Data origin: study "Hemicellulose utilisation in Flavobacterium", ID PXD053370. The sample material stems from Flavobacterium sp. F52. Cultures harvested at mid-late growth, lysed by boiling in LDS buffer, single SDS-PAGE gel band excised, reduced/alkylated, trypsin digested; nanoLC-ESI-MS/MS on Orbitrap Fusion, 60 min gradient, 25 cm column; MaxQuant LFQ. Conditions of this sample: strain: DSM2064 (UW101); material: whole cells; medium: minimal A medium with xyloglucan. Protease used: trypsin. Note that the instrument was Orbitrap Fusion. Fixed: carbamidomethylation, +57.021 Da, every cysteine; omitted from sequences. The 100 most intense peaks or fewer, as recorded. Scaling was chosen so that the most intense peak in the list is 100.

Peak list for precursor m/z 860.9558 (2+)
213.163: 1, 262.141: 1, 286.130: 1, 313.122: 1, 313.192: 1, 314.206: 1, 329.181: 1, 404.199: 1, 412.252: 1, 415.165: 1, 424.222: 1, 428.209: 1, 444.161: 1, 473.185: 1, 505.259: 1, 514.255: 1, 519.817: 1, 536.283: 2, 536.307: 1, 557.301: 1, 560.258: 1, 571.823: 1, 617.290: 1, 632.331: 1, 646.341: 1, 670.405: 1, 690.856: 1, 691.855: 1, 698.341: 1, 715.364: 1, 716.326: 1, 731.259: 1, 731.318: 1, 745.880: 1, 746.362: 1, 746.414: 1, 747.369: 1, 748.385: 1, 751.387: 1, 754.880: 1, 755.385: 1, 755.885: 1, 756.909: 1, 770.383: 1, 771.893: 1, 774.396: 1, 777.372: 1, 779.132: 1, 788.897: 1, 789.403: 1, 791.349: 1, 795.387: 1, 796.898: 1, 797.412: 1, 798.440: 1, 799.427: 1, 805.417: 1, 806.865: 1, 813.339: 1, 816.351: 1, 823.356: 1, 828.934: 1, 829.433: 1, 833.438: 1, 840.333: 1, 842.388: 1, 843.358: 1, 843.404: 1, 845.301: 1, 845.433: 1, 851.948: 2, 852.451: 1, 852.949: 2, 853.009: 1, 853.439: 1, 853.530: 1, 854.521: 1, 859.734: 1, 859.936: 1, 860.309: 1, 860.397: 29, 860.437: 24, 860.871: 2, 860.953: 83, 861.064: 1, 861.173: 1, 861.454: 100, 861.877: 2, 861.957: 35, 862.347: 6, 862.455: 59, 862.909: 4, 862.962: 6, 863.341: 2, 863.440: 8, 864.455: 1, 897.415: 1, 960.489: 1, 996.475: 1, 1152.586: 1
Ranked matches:
1. LVQAEKEKNEYLEK, good
Mods: none
Formula: C76H125N19O26
Monoisotopic mass: 1719.9043 Da
Intensity explained: 68%
Bonds covered: 5 of 13
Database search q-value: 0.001
Neutral mass: 1719.897 Da
Fragment ions: b2+ (213.16); b4+ (412.25); y10-H2O++ (646.34); y11++ (690.86); y12-H2O++ (745.88); y12-NH3++ (746.36); y12++ (754.88); y12++ isotope (755.39); y12++ 2nd isotope (755.89); y6-H2O+ (777.37); y6+ (795.39); b7+ (798.44); precursor-H2O++ (851.95); precursor-H2O++ isotope (852.45); precursor-H2O++ 2nd isotope (852.95); precursor++ (860.95); precursor++ isotope (861.45); precursor++ 2nd isotope (861.96); precursor++ 3rd isotope (862.46); b10-NH3+ (1152.59)